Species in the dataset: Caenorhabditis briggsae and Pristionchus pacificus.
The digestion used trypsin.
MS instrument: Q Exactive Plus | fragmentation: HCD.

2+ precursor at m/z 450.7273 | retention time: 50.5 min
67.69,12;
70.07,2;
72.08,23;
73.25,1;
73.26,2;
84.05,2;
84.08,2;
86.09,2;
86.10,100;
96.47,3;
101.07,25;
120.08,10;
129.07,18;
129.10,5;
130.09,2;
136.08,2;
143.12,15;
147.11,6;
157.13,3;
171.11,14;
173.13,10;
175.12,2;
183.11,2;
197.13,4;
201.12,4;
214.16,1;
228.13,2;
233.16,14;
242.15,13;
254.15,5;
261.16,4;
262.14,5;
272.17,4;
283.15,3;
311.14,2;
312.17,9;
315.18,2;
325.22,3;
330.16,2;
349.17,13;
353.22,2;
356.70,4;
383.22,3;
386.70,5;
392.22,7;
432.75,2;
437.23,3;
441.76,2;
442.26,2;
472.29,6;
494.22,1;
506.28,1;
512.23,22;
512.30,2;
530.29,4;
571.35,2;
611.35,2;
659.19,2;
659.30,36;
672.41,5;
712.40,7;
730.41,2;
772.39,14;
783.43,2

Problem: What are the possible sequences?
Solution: GALFYSDK
Match probability: 0.99

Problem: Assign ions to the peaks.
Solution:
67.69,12 none;
70.07,2 none;
72.08,23 none;
73.25,1 none;
73.26,2 none;
84.05,2 none;
84.08,2 immonium K-NH3;
86.09,2 none;
86.10,100 immonium L/I;
96.47,3 none;
101.07,25 a2;
120.08,10 immonium F;
129.07,18 b2;
129.10,5 y1-H2O;
130.09,2 y1-NH3;
136.08,2 immonium Y;
143.12,15 none;
147.11,6 y1;
157.13,3 none;
171.11,14 none;
173.13,10 none;
175.12,2 none;
183.11,2 none;
197.13,4 none;
201.12,4 none;
214.16,1 a3;
228.13,2 none;
233.16,14 int LF-CO;
242.15,13 b3;
254.15,5 none;
261.16,4 int LF;
262.14,5 y2;
272.17,4 none;
283.15,3 int FY-CO;
311.14,2 int FY;
312.17,9 none;
315.18,2 none;
325.22,3 none;
330.16,2 y5++;
349.17,13 y3;
353.22,2 none;
356.70,4 none;
383.22,3 none;
386.70,5 y6++;
392.22,7 none;
432.75,2 none;
437.23,3 none;
441.76,2 none;
442.26,2 none;
472.29,6 none;
494.22,1 y4-H2O;
506.28,1 none;
512.23,22 none;
512.30,2 none;
530.29,4 none;
571.35,2 none;
611.35,2 none;
659.19,2 none;
659.30,36 y5;
672.41,5 none;
712.40,7 none;
730.41,2 none;
772.39,14 y6;
783.43,2 none